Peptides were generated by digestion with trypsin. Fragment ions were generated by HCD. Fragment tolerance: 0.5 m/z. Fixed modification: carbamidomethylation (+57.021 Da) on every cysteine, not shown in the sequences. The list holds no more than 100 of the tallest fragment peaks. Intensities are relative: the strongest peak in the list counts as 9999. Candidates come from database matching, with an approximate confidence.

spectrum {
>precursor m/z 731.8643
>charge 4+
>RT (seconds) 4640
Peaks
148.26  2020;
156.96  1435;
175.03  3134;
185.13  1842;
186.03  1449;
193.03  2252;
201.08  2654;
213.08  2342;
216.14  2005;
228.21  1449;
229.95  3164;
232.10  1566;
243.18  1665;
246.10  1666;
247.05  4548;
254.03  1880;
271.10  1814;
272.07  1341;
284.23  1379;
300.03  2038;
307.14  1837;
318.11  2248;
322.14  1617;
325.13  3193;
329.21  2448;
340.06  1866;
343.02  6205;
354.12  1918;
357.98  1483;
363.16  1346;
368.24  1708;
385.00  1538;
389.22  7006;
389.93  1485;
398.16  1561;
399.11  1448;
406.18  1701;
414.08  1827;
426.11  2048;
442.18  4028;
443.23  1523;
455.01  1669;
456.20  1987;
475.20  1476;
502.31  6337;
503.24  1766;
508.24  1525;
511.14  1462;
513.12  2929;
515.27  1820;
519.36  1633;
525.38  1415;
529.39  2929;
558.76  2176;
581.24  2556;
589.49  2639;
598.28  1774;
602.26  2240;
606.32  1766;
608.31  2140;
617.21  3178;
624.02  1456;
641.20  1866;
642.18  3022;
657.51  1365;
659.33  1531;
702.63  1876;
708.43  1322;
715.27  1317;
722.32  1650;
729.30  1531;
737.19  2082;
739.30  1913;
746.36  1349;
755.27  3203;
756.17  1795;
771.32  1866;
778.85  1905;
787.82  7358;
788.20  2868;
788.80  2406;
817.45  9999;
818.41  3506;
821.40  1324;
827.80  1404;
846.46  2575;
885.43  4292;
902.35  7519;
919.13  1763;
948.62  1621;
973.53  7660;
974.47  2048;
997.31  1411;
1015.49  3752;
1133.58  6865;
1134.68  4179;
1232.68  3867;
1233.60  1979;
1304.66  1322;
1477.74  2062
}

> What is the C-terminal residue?
Lysine [K].

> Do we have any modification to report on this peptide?
No.

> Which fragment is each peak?
  389.22 y4
  502.31 y5 +I
  617.21 y6 +D
  817.45 y8 +SL
  973.53 y10 +GV
  1133.58 y11 +C
  1232.68 y12 +V
  1477.74 y15 +SSA
  739.30 y15++
  787.82 y16++ +P
  398.16 b4
  513.12 b5 +D
  755.27 b7 +IE
  902.35 b8 +F
  1015.49 b9 +I
  598.28 a6
  503.24 y5 M+1
  756.17 b7 M+1
  818.41 y8 M+1
  974.47 y10 M+1
  1134.68 y11 M+1
  1233.60 y12 M+1

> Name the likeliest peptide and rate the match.
GPDQDIEFIYTAPSSAVCGVSLDIGGKK (almost certain, 99%)

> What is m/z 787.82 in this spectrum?
mz=787.82; ion=y16++; description=the last 16 residues (PSSAVCGVSLDIGGKK), charge 2+

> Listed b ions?
b4, b5, b7, b8 and b9.

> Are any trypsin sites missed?
1, located after K27.